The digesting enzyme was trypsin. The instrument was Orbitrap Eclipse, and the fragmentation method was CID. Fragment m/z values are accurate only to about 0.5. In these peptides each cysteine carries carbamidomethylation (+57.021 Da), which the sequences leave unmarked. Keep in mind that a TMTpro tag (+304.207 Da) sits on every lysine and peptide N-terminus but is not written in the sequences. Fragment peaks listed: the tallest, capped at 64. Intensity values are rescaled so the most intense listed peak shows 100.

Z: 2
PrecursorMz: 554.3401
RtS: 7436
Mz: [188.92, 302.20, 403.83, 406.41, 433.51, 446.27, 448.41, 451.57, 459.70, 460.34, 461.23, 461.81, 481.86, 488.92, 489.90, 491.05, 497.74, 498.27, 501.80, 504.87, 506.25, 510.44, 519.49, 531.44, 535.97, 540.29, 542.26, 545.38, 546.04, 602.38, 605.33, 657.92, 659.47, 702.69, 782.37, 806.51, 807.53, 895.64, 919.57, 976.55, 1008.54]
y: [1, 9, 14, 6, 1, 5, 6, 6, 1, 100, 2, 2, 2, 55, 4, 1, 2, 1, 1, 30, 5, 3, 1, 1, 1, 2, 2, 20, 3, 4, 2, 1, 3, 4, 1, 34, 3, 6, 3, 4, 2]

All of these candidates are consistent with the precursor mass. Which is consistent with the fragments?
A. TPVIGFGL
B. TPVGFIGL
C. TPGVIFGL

B
Match counts for b and y ions: 8 for A, 11 for B and 7 for C.

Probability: 99%
Fragment annotation:
* 302.20 = y3
* 506.25 = y5
* 605.33 = y6
* 406.41 = b1
* 602.38 = b3
* 659.47 = b4
* 806.51 = b5
* 919.57 = b6
* 976.55 = b7
* 545.38 = p-H2O^2
* 807.53 = b5 13C